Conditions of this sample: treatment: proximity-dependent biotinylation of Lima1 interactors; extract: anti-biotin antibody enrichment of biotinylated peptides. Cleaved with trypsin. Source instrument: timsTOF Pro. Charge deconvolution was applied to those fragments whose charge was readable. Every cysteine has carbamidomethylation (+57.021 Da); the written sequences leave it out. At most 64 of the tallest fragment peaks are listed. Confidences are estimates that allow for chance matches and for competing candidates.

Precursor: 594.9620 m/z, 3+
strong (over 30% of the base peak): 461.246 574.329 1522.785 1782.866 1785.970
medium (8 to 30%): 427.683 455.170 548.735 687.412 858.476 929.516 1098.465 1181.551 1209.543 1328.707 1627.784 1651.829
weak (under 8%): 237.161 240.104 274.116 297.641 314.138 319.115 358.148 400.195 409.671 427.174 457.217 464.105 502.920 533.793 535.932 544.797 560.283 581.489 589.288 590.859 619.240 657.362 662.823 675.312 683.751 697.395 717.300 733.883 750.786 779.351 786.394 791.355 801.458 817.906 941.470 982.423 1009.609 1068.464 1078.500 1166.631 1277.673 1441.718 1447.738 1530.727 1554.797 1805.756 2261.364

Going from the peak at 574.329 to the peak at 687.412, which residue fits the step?
The residue mass of leucine or isoleucine (L/I) is 113.084, which matches the gap of 113.083.

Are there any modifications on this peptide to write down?
No, none.

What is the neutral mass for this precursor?
Multiplying (m/z − 1.00728) by 3 gives a neutral mass of 1781.864 Da.

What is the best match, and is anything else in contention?
MEGHYVHAGNILGTQR
Reliability: 0.99

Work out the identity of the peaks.
358.148: internal-GHY
400.195: internal-HYV
427.174: a4
427.683: b7++
455.170: b4
457.217: internal-GHYV
461.246: y4
533.793: y10++
548.735: b10++
574.329: y5
589.288: precursor-NH3+++
687.412: y6
717.300: b6
801.458: y7
817.906: y15-NH3++
858.476: y8
929.516: y9
982.423: b9
1181.551: a11
1209.543: b11
1328.707: y12
1447.738: y13-H2O
1522.785: y14
1651.829: y15
1782.866: precursor

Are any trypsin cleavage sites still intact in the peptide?
No missed sites.

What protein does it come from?
Large ribosomal subunit protein bL27m (Mrpl27, Q99N92), residues 56 to 71.

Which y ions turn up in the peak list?
y4, y5, y6, y7, y8, y9, y10, y12, y14 and y15.